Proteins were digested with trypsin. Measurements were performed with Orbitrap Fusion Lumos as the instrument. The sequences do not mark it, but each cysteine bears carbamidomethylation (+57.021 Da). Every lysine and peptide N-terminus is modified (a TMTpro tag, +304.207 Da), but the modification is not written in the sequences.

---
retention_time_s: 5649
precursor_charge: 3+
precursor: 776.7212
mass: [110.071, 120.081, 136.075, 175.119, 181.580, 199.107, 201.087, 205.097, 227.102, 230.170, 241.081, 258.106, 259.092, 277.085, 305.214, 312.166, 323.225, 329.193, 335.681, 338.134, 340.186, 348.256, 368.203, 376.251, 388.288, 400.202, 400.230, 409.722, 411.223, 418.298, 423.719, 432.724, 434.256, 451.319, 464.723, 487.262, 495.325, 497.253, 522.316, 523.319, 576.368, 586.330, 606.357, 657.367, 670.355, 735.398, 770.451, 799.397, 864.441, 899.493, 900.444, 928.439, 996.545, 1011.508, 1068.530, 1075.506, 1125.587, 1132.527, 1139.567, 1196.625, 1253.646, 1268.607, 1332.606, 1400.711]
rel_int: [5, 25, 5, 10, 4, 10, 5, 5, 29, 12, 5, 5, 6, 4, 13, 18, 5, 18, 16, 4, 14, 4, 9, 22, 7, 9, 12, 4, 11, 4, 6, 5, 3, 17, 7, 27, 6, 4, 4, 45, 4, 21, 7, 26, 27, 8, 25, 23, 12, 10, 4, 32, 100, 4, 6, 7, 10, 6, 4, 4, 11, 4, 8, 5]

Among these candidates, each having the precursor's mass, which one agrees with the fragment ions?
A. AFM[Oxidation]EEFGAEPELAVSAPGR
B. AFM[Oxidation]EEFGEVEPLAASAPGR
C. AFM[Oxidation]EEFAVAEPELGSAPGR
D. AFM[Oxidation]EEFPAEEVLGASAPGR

A fits best.

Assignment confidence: 0.99
Ion assignments:
  120.081 immonium F
  175.119 y1
  199.107 internal EP-CO
  201.087 internal AE
  205.097 internal FG
  227.102 internal EP
  241.081 internal EE-H2O
  258.106 internal GAE
  259.092 internal EE
  277.085 internal M[Oxidation]E
  305.214 tag ion
  312.166 y3-NH3
  329.193 y3
  340.186 internal PEL
  348.256 a1
  376.251 b1
  400.230 y4
  411.223 internal PELA
  487.262 y5
  495.325 a2
  523.319 b2
  586.330 y6
  606.357 b3-CH4SO
  657.367 y7
  670.355 b3
  735.398 b4-CH4SO
  770.451 y8
  799.397 b4
  864.441 b5-CH4SO
  899.493 y9
  900.444 a5
  928.439 b5
  996.545 y10
  1011.508 b6-CH4SO
  1068.530 b7-CH4SO
  1075.506 b6
  1125.587 y11
  1132.527 b7
  1139.567 b8-CH4SO
  1196.625 y12
  1253.646 y13
  1268.607 b9-CH4SO
  1332.606 b9
  1400.711 y14